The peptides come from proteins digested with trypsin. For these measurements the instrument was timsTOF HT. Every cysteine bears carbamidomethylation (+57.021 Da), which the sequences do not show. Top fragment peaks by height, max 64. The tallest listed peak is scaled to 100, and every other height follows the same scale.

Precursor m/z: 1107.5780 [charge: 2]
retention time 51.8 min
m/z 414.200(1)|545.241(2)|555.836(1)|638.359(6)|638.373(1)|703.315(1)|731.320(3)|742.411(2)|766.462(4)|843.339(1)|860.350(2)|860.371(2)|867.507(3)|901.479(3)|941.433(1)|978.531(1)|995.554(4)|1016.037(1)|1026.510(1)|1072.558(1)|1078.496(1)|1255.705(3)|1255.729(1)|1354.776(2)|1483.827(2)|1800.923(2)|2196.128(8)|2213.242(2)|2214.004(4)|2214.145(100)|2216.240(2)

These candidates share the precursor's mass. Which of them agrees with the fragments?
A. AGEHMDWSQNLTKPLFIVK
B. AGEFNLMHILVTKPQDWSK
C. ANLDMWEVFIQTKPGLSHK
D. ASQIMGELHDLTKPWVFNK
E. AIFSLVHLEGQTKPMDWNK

C; ANLDMWEVFIQTKPGLSHK.

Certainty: 0.99
Assigned peaks: 414.200 [b4]; 545.241 [b5]; 638.359 [y6]; 731.320 [b6]; 742.411 [y13^2]; 766.462 [y7]; 843.339 [b7-17]; 860.371 [b7]; 867.507 [y8]; 941.433 [b8-18]; 978.531 [y9-17]; 995.554 [y9]; 1255.705 [y11]; 1354.776 [y12]; 1483.827 [y13]; 1800.923 [y15]; 2214.145 [precursor]